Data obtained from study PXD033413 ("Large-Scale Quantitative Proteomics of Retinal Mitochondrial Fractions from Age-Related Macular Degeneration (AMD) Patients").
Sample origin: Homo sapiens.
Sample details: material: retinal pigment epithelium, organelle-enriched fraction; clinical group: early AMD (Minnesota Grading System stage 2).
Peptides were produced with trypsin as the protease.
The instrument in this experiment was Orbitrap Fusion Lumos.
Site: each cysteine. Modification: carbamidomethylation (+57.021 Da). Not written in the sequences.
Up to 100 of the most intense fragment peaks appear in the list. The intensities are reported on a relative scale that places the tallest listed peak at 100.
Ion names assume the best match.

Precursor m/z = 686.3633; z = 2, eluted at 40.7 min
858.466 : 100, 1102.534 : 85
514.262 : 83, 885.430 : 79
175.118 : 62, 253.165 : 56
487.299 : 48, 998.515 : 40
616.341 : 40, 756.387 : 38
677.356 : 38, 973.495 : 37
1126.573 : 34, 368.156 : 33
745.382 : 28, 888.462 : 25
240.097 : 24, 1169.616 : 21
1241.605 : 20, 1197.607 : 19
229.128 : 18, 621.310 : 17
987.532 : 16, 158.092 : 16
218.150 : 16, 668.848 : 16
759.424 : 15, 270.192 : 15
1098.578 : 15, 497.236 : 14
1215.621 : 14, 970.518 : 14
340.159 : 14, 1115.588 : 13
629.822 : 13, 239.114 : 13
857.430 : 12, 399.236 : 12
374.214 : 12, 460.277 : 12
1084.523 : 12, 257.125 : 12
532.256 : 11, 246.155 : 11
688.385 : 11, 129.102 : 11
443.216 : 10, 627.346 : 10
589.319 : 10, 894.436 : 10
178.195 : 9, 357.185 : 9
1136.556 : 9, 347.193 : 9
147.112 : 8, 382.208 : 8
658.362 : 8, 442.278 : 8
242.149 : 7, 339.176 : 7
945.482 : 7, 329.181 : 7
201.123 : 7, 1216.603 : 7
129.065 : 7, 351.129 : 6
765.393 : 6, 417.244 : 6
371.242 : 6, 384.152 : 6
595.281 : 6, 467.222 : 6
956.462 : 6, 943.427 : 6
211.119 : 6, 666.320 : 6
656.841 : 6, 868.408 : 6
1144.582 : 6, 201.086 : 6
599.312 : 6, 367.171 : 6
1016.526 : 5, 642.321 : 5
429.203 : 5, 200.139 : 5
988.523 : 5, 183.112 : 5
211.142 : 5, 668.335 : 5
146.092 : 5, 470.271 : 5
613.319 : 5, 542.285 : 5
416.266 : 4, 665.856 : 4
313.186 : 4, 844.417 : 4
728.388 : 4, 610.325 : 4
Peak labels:
- y_1-NH3+, 158.092
- y_1+, 175.118
- y_2-NH3+, 229.128
- int(LQ), 242.149
- y_2+, 246.155
- b_2-NH3+, 253.165
- b_2+, 270.192
- int(LQA), 313.186
- y_3-NH3+, 357.185
- a_3+, 371.242
- y_3+, 374.214
- b_3-NH3+, 382.208
- b_3+, 399.236
- b_7++, 443.216
- y_4-NH3+, 470.271
- y_4+, 487.299
- b_4-NH3+, 497.236
- b_4+, 514.262
- b_10++, 599.312
- b_5-NH3+, 610.325
- y_5+, 616.341
- y_10-NH3++, 621.310
- b_5+, 627.346
- y_10++, 629.822
- p-H2O++, 677.356
- a_6+, 728.388
- y_6+, 745.382
- b_6+, 756.387
- a_7+, 857.430
- y_7+, 858.466
- b_7-NH3+, 868.408
- b_7+, 885.430
- y_8-NH3+, 956.462
- a_8+, 970.518
- y_8+, 973.495
- b_8+, 998.515
- y_9-H2O+, 1084.523
- a_9+, 1098.578
- y_9+, 1102.534
- b_9+, 1126.573
- a_10+, 1169.616
- b_10+, 1197.607
- y_10-NH3+, 1241.605
Possible peptides:
- LREDLEELQAR, probability 0.99
Chemical formula: C57H98N18O21 | Backbone bonds with an ion: 10 of 10 | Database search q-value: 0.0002 | Organism: Homo sapiens | Specificity: one end was not made by the enzyme | Residues the ladder does not order: none